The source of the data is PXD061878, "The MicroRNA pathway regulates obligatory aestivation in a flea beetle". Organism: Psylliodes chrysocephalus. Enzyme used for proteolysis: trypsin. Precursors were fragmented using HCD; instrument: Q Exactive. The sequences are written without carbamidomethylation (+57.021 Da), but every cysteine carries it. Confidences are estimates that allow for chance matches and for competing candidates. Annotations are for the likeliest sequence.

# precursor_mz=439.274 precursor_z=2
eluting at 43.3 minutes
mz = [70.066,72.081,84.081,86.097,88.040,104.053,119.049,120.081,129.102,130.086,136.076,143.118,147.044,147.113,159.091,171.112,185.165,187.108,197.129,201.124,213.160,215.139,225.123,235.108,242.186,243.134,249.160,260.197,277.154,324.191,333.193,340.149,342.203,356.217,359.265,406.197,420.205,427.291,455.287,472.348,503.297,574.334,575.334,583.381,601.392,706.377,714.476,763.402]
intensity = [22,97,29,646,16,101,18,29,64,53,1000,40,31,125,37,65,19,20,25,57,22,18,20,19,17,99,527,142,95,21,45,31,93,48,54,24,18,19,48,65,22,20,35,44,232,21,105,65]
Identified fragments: y1 = 147.113, y2 = 260.197, y3 = 359.265, y4 = 472.348, y5 = 601.392, y6 = 714.476, b2 = 277.154, b3 = 406.197, y1-H2O = 129.102, y1-NH3 = 130.086, y2-H2O = 242.186, y5-H2O = 583.381, a2 = 249.160, int(LV-CO) = 185.165, int(LV) = 213.160, int(LE-CO) = 215.139, int(LE-H2O) = 225.123, int(LE) = 243.134, int(ELV-H2O) = 324.191, int(ELV) = 342.203, int(LEL) = 356.217, int(LELV) = 455.287, immonium V = 72.081, immonium K-NH3 = 84.081, immonium L/I = 86.097, immonium Y = 136.076
Likeliest peptide: YLELVIK (99%)
Modifications: none; Chemical formula: C43H72N8O11; Theoretical neutral mass: 876.5321 Da; Share of listed intensity explained: 83%; Bonds covered: 6 of 6; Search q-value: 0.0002; Observed mass: 876.533 Da